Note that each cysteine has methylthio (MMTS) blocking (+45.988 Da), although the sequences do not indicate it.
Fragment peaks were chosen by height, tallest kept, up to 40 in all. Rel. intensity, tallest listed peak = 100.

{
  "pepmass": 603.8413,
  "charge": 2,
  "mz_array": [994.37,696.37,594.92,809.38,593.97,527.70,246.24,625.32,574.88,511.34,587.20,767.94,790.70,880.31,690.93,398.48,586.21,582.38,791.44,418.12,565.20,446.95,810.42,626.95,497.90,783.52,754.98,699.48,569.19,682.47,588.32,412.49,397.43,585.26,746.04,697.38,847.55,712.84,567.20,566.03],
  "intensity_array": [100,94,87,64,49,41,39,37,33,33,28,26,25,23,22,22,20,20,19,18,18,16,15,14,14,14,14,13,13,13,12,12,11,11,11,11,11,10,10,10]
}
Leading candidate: LVNAIADLYSK 99%
Mods: none | Precursor mass error: +2.0 ppm | Explained intensity: 45% | Bond coverage: 4 of 10 | Protein: Aminotransferase class I/classII large domain-containing protein (BEMITA_LOCUS7983, A0A9P0A8X4) | Location: 113-123 | Taxon: Bemisia tabaci | Observed mass: 1205.668 Da | Order taken from the database: L1-V2, N3-A4, D7-K11
Marked peaks:
994.37: y9+
696.37: y6+
594.92: p-H2O++
809.38: y7+
625.32: y5+
511.34: b5+
582.38: b6+
791.44: y7-H2O+
497.90: y9++

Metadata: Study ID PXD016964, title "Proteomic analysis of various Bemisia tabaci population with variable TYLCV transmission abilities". The origin of the sample is Bemisia tabaci. Sample details: material: whole adult insects; medium: cotton seedlings. Proteins were cut into peptides with trypsin. Instrument of acquisition: LTQ Orbitrap Velos. Expect fragment mass errors of up to 0.5 m/z.